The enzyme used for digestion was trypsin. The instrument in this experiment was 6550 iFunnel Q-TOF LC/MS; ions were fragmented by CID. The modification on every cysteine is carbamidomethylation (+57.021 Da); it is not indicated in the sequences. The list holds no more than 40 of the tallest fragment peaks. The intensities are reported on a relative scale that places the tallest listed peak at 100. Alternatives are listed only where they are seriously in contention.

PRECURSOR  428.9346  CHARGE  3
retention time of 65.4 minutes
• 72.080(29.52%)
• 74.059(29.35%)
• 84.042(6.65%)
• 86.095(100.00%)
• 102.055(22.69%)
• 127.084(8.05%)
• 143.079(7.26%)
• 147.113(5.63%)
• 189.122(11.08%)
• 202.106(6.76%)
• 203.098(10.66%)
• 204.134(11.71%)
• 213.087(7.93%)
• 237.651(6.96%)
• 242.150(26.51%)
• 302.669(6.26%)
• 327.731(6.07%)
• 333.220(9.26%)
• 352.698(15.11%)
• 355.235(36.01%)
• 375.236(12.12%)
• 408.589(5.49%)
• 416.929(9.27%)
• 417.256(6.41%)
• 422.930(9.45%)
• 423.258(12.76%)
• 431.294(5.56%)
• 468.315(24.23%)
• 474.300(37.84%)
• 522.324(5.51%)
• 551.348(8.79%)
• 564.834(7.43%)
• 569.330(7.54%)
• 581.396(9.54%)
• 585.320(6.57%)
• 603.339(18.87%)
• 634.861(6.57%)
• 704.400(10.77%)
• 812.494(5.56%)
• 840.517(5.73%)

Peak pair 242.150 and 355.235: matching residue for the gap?
Gap 113.085: leucine or isoleucine (L/I), residue mass 113.084.

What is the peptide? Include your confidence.
IQLLLTEVK[Carbamyl]GK
Conf.: 85%
Lower-ranked matches: IQLLLTEVKGK[Carbamyl], 5%
These differ only in where the modification sits.

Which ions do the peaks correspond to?
147.113 -> y1+ | 74.059 -> y1++ | 204.134 -> y2+ | 375.236 -> y3+ | 474.300 -> y4+ | 237.651 -> y4++ | 603.339 -> y5+ | 704.400 -> y6+ | 352.698 -> y6++ | 522.324 -> y9++ | 242.150 -> b2+ | 355.235 -> b3+ | 468.315 -> b4+ | 581.396 -> b5+ | 422.930 -> precursor-H2O+++ | 423.258 -> precursor-NH3+++ | 72.080 -> V immonium | 86.095 -> L/I immonium | 102.055 -> E immonium

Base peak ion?
The ion L/I immonium gives the peak at m/z 86.095; it corresponds to the immonium ion of leucine or isoleucine.

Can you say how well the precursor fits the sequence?
Calc. m/z 428.9344, error +0.5 ppm.

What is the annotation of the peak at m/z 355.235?
m/z 355.235 corresponds to b3+, i.e. the first 3 residues (IQL), charge 1+.

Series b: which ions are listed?
b2, b3, b4 and b5.